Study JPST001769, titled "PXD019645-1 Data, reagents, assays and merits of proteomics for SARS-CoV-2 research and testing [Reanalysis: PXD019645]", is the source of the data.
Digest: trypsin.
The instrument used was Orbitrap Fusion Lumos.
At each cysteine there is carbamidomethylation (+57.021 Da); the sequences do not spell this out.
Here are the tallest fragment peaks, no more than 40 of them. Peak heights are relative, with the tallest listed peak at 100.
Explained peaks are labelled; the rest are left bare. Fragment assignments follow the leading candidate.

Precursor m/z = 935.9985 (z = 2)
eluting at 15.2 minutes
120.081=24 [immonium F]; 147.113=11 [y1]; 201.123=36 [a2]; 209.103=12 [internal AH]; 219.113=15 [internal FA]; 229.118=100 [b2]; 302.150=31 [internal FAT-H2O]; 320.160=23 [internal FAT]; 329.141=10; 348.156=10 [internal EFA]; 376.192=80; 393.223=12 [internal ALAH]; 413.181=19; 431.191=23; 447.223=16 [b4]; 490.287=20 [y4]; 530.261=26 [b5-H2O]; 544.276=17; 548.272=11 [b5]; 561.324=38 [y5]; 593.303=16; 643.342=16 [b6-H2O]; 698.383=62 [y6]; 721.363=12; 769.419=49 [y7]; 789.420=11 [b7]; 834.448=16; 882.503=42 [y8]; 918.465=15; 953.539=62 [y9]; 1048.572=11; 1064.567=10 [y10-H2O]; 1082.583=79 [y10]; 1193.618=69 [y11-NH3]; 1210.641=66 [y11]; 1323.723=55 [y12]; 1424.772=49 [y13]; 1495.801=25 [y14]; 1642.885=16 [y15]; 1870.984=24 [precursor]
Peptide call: VEFATLQEALAHALTEK
Probability correct: 99%
Could also be: none found
Calculated mass: 1869.9836 Da
Error: -0.6 ppm
Matched intensity: 82%
Cleavages seen: 13 of 16
Neutral mass: 1869.982 Da
Order not fixed by the main ion series: V1-E2, L14-E16